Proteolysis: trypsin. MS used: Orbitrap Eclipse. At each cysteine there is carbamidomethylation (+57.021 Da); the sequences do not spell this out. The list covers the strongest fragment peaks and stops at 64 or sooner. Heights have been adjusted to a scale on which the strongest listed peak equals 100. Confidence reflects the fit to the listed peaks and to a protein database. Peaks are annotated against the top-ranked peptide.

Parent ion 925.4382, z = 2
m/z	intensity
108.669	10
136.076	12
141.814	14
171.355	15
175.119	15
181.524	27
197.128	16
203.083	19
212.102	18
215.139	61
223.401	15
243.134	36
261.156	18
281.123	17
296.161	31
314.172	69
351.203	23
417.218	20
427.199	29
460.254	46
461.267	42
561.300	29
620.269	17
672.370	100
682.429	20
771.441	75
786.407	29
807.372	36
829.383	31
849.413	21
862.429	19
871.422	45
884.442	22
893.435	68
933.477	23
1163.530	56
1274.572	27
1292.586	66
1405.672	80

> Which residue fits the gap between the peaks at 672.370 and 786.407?
Observed difference: 114.037. Matching residue: asparagine (N). Residue mass: 114.043.

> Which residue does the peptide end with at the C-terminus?
It is lysine (K).

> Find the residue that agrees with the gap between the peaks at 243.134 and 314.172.
The distance between the peaks is 71.038, which fits the residue mass of alanine (A), 71.037.

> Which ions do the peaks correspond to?
261.16 is y(2) +NK; 461.27 is y(4) +SI; 672.37 is y(6) +PN; 786.41 is y(7) +N; 933.48 is y(8) +F; 1163.53 is y(10) +DD; 1292.59 is y(11) +E; 1405.67 is y(12) +L; 243.13 is b(2) +EI; 314.17 is b(3) +A; 1274.57 is y(11)-H2O; 296.16 is b(3)-H2O; 427.20 is b(4)-H2O; 215.14 is a(2); 203.08 is int AM; 212.10 is int NP

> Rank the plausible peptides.
EIAMLEDDFNPNSINK
Conf.: 99%

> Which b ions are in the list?
b2 and b3.

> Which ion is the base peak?
m/z 672.370 is due to y(6), that is, the last 6 residues (PNSINK), charge 1+.

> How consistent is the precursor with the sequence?
Theoretical m/z 925.4355; mass error +3.0 ppm.